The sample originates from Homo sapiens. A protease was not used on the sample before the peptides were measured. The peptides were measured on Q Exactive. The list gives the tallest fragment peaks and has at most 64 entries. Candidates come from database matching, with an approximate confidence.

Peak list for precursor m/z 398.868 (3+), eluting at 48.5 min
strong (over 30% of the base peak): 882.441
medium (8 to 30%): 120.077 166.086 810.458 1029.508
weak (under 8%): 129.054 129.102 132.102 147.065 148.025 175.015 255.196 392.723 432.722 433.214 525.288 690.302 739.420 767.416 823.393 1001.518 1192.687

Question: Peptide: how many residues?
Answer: Number of residues: 9.

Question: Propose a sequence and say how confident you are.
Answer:
- RPRDLEDFF [99%]

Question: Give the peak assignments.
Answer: y1 = 166.086, b7-H2O^2+ = 432.722, b7-NH3^2+ = 433.214, b4 = 525.288, a6 = 739.420, b6 = 767.416, b7 = 882.441, a8 = 1001.518, b8 = 1029.508